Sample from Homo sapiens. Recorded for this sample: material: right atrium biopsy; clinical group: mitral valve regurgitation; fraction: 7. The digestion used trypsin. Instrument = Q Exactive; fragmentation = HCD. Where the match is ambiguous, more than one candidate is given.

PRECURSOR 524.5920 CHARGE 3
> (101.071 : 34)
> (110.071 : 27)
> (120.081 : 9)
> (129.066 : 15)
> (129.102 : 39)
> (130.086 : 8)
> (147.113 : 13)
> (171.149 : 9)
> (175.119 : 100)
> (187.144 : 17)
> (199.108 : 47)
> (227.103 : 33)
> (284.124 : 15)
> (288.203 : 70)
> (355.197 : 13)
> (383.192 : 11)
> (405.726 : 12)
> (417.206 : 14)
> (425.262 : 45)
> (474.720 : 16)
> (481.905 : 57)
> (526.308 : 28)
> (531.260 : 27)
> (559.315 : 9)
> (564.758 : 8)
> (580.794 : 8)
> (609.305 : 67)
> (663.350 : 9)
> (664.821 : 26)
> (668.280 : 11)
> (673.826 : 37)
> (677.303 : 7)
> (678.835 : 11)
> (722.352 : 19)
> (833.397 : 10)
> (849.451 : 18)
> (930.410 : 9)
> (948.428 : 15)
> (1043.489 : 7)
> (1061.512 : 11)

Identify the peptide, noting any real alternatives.
GAPEGVIDRC[+47.9847]THIR 0.90

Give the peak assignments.
175.119 y1 | 288.203 y2 | 609.305 y10^2 | 481.905 y12^3 | 199.108 int PE-CO | 425.262 y3 | 673.826 y11^2 | 101.071 a2 | 227.103 int PE | 526.308 y4 | 531.260 y8^2 | 110.071 imm. H | 664.821 y11-H2O^2 | 722.352 y12^2 | 474.720 y7^2 | 948.428 y7 | 284.124 int PEG | 129.066 b2 | 417.206 y6^2 | 383.192 int PEGV | 1061.512 y8 | 833.397 y6 | 580.794 y9^2 | 677.303 y5